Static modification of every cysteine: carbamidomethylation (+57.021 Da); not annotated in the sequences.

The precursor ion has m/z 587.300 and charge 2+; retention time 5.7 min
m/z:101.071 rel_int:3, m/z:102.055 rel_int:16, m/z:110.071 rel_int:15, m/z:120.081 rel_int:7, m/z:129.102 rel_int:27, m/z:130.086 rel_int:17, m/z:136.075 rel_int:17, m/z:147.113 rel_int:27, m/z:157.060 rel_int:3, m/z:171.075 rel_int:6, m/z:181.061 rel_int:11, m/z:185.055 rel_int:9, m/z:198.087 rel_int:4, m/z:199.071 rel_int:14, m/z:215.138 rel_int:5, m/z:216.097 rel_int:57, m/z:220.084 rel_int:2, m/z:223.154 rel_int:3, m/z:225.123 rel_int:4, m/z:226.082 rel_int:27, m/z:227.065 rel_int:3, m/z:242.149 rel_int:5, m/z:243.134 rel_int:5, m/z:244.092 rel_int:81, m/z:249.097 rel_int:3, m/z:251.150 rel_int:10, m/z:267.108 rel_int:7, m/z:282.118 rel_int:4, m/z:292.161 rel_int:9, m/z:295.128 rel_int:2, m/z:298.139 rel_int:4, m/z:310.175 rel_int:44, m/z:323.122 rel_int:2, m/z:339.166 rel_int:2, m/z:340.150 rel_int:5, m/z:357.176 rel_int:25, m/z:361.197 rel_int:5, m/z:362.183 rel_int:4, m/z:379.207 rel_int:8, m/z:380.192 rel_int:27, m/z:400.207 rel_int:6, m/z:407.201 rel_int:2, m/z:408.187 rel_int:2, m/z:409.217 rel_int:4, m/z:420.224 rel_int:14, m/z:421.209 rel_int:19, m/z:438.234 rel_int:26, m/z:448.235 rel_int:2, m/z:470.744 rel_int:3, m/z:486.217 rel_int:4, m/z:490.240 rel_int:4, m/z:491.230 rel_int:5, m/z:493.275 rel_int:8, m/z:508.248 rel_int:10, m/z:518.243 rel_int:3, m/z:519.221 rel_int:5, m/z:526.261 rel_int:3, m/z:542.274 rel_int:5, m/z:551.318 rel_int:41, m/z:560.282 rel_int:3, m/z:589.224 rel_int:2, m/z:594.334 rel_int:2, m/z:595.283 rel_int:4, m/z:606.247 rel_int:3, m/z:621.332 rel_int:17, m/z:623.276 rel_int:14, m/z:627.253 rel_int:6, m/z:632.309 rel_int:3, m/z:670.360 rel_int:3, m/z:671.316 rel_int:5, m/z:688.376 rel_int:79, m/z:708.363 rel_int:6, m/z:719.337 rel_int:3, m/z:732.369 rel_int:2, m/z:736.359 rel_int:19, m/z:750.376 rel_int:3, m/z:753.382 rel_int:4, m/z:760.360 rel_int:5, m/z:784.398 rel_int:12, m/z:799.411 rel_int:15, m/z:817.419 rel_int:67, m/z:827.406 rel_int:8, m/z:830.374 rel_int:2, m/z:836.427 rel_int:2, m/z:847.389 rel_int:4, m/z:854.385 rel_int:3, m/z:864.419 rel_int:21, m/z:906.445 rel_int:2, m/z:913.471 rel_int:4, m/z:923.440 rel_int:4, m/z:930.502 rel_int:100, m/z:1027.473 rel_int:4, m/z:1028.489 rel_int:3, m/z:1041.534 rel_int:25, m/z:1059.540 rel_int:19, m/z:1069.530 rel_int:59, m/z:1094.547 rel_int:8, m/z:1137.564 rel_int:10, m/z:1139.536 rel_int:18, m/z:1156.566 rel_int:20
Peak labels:
147.113 → y1 +K
310.175 → y2 +Y
438.234 → y3 +Q
551.318 → y4 +L
688.376 → y5 +H
817.419 → y6 +E
409.217 → y6++
930.502 → y7 +L
1059.540 → y8 +E
244.092 → b2 +NE
357.176 → b3 +L
486.217 → b4 +E
623.276 → b5 +H
736.359 → b6 +L
864.419 → b7 +Q
1027.473 → b8 +Y
129.102 → y1-H2O
130.086 → y1-NH3
420.224 → y3-H2O
421.209 → y3-NH3
799.411 → y6-H2O
400.207 → y6-H2O++
913.471 → y7-NH3
1041.534 → y8-H2O
226.082 → b2-H2O
227.065 → b2-NH3
339.166 → b3-H2O
340.150 → b3-NH3
606.247 → b5-NH3
719.337 → b6-NH3
847.389 → b7-NH3
216.097 → a2
595.283 → a5
708.363 → a6
836.427 → a7
215.138 → internal EL-CO
223.154 → internal HL-CO
225.123 → internal EL-H2O
242.149 → internal LQ
243.134 → internal EL
249.097 → internal EH-H2O
251.150 → internal HL
267.108 → internal EH
362.183 → internal LEH-H2O
379.207 → internal HLQ
380.192 → internal LEH
493.275 → internal LEHL
508.248 → internal EHLQ
542.274 → internal HLQY
101.071 → Imm-Q
102.055 → Imm-E
110.071 → Imm-H
136.075 → Imm-Y
Candidate sequences: {"NELEHLQYK": "99%"}
PTMs: none
Calculated mass: 1172.5826 Da
Intensity explained: 75%
Measured neutral mass: 1172.585 Da

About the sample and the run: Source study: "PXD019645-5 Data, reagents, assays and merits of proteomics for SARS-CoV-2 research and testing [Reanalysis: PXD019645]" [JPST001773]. Protease for the digest: trypsin. The instrument in this experiment was Orbitrap Fusion Lumos.